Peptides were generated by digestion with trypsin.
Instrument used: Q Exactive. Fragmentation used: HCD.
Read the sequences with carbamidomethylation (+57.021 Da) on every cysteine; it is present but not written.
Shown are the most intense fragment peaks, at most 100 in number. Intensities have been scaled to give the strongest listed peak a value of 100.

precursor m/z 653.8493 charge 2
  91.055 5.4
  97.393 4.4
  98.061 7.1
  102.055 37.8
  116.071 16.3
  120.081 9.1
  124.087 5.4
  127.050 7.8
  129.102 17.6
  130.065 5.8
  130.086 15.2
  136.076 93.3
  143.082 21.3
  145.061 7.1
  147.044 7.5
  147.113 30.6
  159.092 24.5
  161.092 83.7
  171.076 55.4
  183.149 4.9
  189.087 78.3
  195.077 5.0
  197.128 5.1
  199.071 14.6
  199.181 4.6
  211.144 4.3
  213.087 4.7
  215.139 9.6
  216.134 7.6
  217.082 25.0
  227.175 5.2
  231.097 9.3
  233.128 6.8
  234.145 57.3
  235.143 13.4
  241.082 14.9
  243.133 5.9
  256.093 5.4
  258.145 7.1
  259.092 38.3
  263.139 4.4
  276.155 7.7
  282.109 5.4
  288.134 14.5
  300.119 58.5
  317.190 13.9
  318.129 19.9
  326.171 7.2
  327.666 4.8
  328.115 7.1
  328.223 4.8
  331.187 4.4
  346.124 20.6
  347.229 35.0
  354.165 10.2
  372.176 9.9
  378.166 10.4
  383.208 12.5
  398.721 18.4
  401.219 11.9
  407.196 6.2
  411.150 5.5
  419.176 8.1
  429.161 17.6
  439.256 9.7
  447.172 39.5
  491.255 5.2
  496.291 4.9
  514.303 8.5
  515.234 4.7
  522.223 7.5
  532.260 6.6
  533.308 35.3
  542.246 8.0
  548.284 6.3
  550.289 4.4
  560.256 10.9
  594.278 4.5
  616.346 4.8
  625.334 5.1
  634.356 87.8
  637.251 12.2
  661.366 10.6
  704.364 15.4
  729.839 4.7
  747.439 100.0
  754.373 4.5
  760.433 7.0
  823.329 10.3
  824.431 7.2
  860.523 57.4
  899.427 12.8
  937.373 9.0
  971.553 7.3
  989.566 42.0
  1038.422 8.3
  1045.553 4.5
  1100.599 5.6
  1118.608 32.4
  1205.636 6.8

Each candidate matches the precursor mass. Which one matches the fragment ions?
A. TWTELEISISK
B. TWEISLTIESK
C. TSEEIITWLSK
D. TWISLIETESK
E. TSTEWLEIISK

Answer C: TSEEIITWLSK. Counting the matched b and y ions gives 5 for A, 4 for B, 14 for C, 5 for D and 7 for E.

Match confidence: 99%
Assignments:
- 102.055: imm. E
- 129.102: y1-H2O
- 130.086: y1-NH3
- 147.113: y1
- 159.092: imm. W
- 161.092: a2
- 171.076: b2-H2O
- 189.087: b2
- 197.128: int. IT-H2O
- 199.071: int. SE-H2O
- 199.181: int. II-CO
- 215.139: int. IT
- 216.134: y2-H2O
- 217.082: int. SE
- 227.175: int. II
- 231.097: int. EE-CO
- 234.145: y2
- 241.082: int. EE-H2O
- 243.133: int. EI
- 259.092: int. EE
- 288.134: int. TW
- 300.119: b3-H2O
- 318.129: b3
- 328.115: int. SEE-H2O
- 328.223: int. IIT
- 346.124: int. SEE
- 347.229: y3
- 354.165: int. EEI-H2O
- 372.176: int. EEI
- 383.208: int. ITW-H2O
- 401.219: int. ITW
- 419.176: a4
- 429.161: b4-H2O
- 447.172: b4
- 514.303: int. IITW
- 532.260: a5
- 533.308: y4
- 542.246: b5-H2O
- 560.256: b5
- 616.346: y5-H2O
- 634.356: y5
- 747.439: y6
- 860.523: y7
- 971.553: y8-H2O
- 989.566: y8
- 1100.599: y9-H2O
- 1118.608: y9
- 1205.636: y10